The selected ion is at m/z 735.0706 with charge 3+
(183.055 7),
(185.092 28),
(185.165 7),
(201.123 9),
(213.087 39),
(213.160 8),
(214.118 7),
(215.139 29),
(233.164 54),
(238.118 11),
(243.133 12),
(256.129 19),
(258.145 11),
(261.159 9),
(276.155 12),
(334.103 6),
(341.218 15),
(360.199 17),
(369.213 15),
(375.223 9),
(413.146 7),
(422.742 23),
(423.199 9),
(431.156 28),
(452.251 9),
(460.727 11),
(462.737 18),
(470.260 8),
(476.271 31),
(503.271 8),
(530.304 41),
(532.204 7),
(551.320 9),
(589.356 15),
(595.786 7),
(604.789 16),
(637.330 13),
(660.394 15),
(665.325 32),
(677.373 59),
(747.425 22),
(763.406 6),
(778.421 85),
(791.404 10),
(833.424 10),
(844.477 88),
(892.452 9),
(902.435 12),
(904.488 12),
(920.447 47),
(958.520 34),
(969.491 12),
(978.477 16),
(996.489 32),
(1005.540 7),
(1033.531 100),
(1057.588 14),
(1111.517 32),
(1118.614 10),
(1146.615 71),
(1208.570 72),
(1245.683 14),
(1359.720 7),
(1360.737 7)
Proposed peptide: IEGEVHPSAILVNPSAITVEK - very high
Chemical formula: C98H163N25O32; Error: +0.2 ppm; Matched intensity: 55%; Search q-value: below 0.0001; Source protein: Transferase (CT1566, Q8KC60)
Fragment matches: 276.155 -> y2; 375.223 -> y3; 476.271 -> y4; 589.356 -> y5; 660.394 -> y6; 747.425 -> y7; 844.477 -> y8; 422.742 -> y8(2+); 958.520 -> y9; 1057.588 -> y10; 243.133 -> b2; 665.325 -> b6; 920.447 -> b9; 460.727 -> b9(2+); 1033.531 -> b10; 1146.615 -> b11; 1245.683 -> b12; 1359.720 -> b13; 258.145 -> y2-18; 902.435 -> b9-18; 763.406 -> b15-18(2+); 215.139 -> a2; 637.330 -> a6; 892.452 -> a9; 1005.540 -> a10; 1118.614 -> a11; 185.092 -> PS internal; 185.165 -> LV-28 internal; 201.123 -> TV internal; 213.160 -> LV internal; 214.118 -> VN internal; 238.118 -> PSA-18 internal; 256.129 -> PSA internal; 369.213 -> PSAI internal; 423.199 -> GEVH internal; 470.260 -> PSAIT internal

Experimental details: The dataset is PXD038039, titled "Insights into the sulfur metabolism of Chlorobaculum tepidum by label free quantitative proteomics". Organism: Chlorobaculum tepidum TLS. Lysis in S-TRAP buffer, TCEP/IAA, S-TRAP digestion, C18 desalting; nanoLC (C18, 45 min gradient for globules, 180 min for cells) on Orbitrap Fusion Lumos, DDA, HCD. Recorded for this sample: material: whole cell lysate; time: 40 hours post incubation. Enzyme: trypsin. These are HCD spectra.